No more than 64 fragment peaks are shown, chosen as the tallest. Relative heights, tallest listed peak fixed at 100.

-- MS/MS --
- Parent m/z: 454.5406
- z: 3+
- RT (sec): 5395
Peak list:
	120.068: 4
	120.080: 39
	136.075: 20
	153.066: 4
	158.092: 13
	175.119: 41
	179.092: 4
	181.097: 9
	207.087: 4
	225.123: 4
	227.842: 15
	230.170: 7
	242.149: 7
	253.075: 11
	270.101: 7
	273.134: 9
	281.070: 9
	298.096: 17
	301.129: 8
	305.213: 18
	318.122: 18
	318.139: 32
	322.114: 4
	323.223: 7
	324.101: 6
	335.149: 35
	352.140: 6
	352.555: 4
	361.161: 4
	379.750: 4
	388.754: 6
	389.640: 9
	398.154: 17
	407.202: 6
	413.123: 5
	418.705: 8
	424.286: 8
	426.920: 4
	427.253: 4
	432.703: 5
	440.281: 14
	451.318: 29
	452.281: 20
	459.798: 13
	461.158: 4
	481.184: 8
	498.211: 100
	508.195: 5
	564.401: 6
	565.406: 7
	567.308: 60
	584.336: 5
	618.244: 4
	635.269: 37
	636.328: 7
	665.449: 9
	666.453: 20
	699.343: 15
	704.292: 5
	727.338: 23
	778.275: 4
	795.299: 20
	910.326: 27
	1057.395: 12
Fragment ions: 175.12 [y1 +R], 335.15 [y2 +C[Carbamidomethyl]], 498.21 [y3 +Y], 635.27 [y4 +H], 318.14 [y4++], 795.30 [y5 +C[Carbamidomethyl]], 398.15 [y5++], 910.33 [y6 +D], 452.28 [b1 +[TMTpro]-F], 567.31 [b2 +D], 727.34 [b3 +C[Carbamidomethyl]], 432.70 [b4++ +H], 158.09 [y1-NH3], 318.12 [y2-NH3], 481.18 [y3-NH3], 618.24 [y4-NH3], 778.28 [y5-NH3], 389.64 [y5-NH3++], 424.29 [a1], 699.34 [a3], 270.10 [internal C[Carbamidomethyl]H-CO], 273.13 [internal HY-CO], 298.10 [internal C[Carbamidomethyl]H], 301.13 [internal HY], 324.10 [internal YC[Carbamidomethyl]], 413.12 [internal DC[Carbamidomethyl]H], 461.16 [internal C[Carbamidomethyl]HY], 120.08 [F immonium], 136.08 [Y immonium], 305.21 [whole tag]
Suggested sequence: [TMTpro]-FDC[Carbamidomethyl]HYC[Carbamidomethyl]R
Reliability: near certain, 99%
Formula: C52[13C]7H85N15[15N]2O16S2
Theoretical neutral mass: 1360.5977 Da
Error: +1.7 ppm
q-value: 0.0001
Source protein: Four and a half LIM domains protein 1 (FHL1, Q13642)
Order not shown by the fragments: none

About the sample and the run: Species sampled: Homo sapiens. Recorded for this sample: method: TMTpro 18-plex, Orbitrap HCD MS2. Enzyme: trypsin. The peptide ions were fragmented by HCD.